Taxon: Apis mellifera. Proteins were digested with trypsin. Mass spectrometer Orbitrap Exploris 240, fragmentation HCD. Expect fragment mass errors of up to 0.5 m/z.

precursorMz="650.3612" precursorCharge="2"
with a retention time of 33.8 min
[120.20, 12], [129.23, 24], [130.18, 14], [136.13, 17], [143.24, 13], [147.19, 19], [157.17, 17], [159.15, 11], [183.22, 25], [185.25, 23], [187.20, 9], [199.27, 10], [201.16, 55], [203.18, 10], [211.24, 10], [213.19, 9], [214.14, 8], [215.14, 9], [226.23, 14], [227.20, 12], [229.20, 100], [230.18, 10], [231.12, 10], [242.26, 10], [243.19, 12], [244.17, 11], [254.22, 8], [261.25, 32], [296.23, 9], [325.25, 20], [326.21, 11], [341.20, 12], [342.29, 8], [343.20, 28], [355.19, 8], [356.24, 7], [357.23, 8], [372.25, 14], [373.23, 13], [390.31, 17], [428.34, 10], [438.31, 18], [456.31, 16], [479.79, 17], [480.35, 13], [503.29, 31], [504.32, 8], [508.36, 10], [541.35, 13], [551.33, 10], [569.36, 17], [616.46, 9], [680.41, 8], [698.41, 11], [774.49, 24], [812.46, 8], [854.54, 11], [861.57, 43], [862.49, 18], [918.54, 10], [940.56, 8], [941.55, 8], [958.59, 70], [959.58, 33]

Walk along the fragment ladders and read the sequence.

Precursor at m/z 650.3612 and 2+, hence neutral mass 1298.708 Da.

The y-ion series, read from the C-terminus, with a start of 19.018 (water plus a proton):
y1 147.19: +128.17 = K/Q
y2 261.25: +114.06 = N
y3 390.31: +129.06 = E
y4 503.29: +112.98 = L/I
y5 616.46: +113.17 = L/I
y7 774.49: +158.03 = possibly A + S, or G + T
y8 861.57: +87.08 = S
y9 958.59: +97.02 = P
Delta mass, final y ion to intact peptide (MH+): 341.13 = a gap of unknown composition

b series | from N-terminus | start H+ (1.007):
b2 229.20: +228.19 = possibly D + L/I, or E + V, or M + P, or N + N
b3 342.29: +113.09 = L/I

Result: [gap 228.19]LPS[gap 158.03]LLEN(K/Q), incomplete where a mass is shown. Any L could be I.

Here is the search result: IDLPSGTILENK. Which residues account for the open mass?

ID accounts for the 228.19 gap (calc. 228.111).
GT accounts for the 158.03 gap (calc. 158.069).
Peptide mass: 1298.708 Da (calculated).

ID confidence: 99%
Ion assignments: y1-18 at 129.23, y1 at 147.19, a2 at 201.16, b2-18 at 211.24, b2 at 229.20, y2-18 at 243.19, y2 at 261.25, b3 at 342.29, y3-18 at 372.25, y3 at 390.31, y9(2+) at 479.79, y4 at 503.29, y4 iso1 at 504.32, b5-18 at 508.36, y5 at 616.46, y7 at 774.49, y8 at 861.57, y8 iso1 at 862.49, y9-18 at 940.56, y9-17 at 941.55, y9 at 958.59, y9 iso1 at 959.58